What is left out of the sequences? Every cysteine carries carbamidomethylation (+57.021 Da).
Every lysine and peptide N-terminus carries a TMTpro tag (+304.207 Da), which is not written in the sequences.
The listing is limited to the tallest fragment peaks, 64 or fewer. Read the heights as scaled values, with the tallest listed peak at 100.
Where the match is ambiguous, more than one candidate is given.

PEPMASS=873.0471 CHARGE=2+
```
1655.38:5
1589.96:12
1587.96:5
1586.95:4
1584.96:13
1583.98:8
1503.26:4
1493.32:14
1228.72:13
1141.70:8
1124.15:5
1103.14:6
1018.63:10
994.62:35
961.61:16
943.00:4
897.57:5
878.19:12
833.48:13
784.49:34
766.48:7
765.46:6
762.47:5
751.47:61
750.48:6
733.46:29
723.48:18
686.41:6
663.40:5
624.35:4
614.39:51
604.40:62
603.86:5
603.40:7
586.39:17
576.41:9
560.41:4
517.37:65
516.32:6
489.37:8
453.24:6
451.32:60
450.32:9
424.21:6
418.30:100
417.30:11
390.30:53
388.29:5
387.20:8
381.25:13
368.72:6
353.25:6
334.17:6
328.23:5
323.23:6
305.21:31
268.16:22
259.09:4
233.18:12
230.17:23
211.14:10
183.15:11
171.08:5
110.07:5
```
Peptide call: LVSFPIGIYK, 99%
Molecular formula: C73[13C]14H139N13[15N]4O19
Precursor error: +0.7 ppm
Share of listed intensity explained: 71%
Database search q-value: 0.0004
Protein match: Leucine-rich repeat-containing protein 20 (LRRC20, Q8TCA0)
Order taken from the database: none
Annotation:
```
1655.38:5 ?
1589.96:12 ?
1587.96:5 ?
1586.95:4 ?
1584.96:13 ?
1583.98:8 ?
1503.26:4 ?
1493.32:14 ?
1228.72:13 y8
1141.70:8 y7
1124.15:5 ?
1103.14:6 ?
1018.63:10 b7
994.62:35 y6
961.61:16 b6
943.00:4 ?
897.57:5 y5
878.19:12 ?
833.48:13 ?
784.49:34 y4
766.48:7 y4-H2O
765.46:6 ?
762.47:5 ?
751.47:61 b4
750.48:6 ?
733.46:29 b4-H2O
723.48:18 ?
686.41:6 ?
663.40:5 ?
624.35:4 ?
614.39:51 y2
604.40:62 b3
603.86:5 ?
603.40:7 ?
586.39:17 b3-H2O
576.41:9 a3
560.41:4 ?
517.37:65 b2
516.32:6 ?
489.37:8 a2
453.24:6 ?
451.32:60 y1
450.32:9 ?
424.21:6 ?
418.30:100 b1
417.30:11 ?
390.30:53 a1
388.29:5 ?
387.20:8 ?
381.25:13 internal PIGI
368.72:6 ?
353.25:6 ?
334.17:6 internal VSF
328.23:5 ?
323.23:6 ?
305.21:31 cleaved tag
268.16:22 internal PIG
259.09:4 ?
233.18:12 ?
230.17:23 ?
211.14:10 internal PI
183.15:11 internal PI-CO
171.08:5 ?
110.07:5 ?
```

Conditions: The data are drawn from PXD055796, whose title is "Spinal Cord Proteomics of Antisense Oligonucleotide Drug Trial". The sample was sourced from Homo sapiens. The protease used was trypsin. These are HCD spectra acquired on Orbitrap Astral.